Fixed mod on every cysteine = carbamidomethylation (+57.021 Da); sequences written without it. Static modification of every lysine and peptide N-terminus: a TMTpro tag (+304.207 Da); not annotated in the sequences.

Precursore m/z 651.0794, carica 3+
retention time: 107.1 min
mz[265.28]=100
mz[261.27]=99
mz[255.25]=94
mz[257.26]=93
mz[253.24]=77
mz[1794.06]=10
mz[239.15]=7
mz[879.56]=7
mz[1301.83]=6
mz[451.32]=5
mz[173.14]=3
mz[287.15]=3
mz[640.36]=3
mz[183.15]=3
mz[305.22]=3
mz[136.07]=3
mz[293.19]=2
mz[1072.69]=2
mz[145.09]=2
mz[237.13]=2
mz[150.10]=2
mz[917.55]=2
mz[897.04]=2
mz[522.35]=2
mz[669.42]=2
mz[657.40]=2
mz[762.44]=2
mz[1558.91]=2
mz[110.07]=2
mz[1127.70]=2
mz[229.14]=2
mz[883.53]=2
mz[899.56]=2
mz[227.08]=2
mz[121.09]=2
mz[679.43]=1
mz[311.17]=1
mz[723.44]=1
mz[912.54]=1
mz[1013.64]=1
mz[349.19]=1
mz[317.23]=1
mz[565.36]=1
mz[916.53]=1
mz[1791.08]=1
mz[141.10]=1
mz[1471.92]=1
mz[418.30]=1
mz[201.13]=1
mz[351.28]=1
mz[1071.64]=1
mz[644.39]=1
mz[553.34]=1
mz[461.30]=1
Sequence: FTSKPIFAK - probable, 90%
Chemical formula: C75[13C]21H154N14[15N]6O21
Calculated monoisotopic mass: 1950.2124 Da
Precursor mass error: +2.0 ppm
Share of listed intensity explained: 3%
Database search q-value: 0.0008
Source protein: Glutathione S-transferase (LOC100767530, A0A3L7ICJ5)
Residues: 203-211
Observed mass: 1950.216 Da
Residues whose order the peaks leave open: F1-T2, P5-I6
Identified fragments: 879.56 [y5] | 451.32 [y1] | 640.36 [b3] | 522.35 [y2] | 669.42 [y3] | 553.34 [b2]

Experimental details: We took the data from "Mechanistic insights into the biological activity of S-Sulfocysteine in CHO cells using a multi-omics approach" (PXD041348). organism=Cricetulus griseus. Enzyme used for proteolysis: trypsin. Acquisition instrument: timsTOF Pro.